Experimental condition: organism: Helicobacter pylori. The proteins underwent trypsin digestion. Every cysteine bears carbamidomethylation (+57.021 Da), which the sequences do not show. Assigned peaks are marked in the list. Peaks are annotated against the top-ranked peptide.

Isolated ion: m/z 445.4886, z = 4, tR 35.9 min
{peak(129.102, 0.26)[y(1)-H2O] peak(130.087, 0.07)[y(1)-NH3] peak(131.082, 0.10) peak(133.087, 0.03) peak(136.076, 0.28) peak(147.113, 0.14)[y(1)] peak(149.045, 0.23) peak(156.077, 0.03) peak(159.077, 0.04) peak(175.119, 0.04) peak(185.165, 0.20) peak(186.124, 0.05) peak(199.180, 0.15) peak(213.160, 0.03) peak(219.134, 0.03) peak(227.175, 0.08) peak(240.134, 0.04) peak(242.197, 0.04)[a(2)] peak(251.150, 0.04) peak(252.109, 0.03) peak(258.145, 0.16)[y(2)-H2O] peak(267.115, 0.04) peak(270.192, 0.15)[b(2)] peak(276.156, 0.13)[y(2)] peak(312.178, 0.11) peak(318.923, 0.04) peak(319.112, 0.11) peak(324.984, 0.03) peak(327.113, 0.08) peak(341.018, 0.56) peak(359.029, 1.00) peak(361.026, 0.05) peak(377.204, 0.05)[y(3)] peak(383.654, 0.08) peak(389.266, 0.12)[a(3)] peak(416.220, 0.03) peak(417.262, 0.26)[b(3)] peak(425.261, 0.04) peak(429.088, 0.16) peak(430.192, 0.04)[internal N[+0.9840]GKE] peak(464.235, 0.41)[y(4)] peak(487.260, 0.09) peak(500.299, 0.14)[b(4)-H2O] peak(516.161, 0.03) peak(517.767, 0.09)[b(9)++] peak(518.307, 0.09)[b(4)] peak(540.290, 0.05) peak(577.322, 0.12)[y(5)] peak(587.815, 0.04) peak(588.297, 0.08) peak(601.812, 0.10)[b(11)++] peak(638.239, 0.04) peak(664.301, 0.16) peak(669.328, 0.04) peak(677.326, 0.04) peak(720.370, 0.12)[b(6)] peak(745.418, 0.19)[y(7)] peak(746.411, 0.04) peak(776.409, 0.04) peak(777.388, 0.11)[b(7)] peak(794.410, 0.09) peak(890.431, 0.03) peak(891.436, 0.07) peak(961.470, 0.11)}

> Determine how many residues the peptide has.
16 residues in total.

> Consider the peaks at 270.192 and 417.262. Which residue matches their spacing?
They sit 147.070 apart, and that matches phenylalanine (F) (residue mass 147.068).

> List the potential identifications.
{"RIFTSN[+0.9840]GKEPAISTEK": "firm"}

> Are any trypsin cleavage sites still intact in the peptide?
2; cleavage was missed after R1 and K8.

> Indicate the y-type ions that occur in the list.
y1, y2, y3, y4, y5 and y7.